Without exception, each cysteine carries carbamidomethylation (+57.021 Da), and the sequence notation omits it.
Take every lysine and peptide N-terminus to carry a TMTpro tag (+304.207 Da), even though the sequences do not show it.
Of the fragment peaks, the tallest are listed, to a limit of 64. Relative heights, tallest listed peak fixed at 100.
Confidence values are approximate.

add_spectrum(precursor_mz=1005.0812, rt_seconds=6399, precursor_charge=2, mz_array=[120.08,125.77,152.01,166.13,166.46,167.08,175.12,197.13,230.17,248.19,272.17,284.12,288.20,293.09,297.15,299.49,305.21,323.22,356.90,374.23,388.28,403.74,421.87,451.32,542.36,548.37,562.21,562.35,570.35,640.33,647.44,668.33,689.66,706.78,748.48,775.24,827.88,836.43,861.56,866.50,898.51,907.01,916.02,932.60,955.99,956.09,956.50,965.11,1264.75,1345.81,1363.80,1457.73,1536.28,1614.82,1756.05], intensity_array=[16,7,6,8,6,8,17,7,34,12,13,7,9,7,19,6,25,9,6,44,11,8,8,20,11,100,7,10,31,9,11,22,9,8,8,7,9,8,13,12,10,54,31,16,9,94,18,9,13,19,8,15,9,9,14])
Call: S(ph)PVPAQIAITVPK [0.99]
Mods: phosphorylation on S1; Chemical formula: C77[13C]14H156N17[15N]4O26P; Calculated monoisotopic mass: 2008.1619 Da; Explained intensity: 43%; Bonds covered: 7 of 12; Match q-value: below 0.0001; Observed mass: 2008.148 Da
Ion assignments: y_1 (451.32); y_2 (548.37); y_3 (647.44); y_4 (748.48); y_5 (861.56); y_6 (932.60); b_3 (668.33); b_3-H3PO4 (570.35); b_6-H3PO4 (866.50); b_10-H3PO4 (1264.75); a_3 (640.33); precursor-H3PO4++ (956.09); int. PAQ (297.15); cleaved tag (305.21)

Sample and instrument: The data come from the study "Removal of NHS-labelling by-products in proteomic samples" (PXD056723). The study's record names Homo sapiens and Bos taurus. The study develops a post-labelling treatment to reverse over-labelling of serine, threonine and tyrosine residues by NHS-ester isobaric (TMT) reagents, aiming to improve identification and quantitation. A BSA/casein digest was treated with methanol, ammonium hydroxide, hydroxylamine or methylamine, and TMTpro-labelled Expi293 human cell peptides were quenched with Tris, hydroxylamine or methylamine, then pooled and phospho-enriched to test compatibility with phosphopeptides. The sample: strain: Expi293; material: cell line tryptic peptides; treatment: pooled quench conditions; extract: phosphopeptide enriched (Zr IMAC); pooled channels: Tris, hydroxylamine, methylamine quench. Digestion enzyme: trypsin. The peptide ions were fragmented by HCD; the mass spectrometer was Orbitrap Ascend.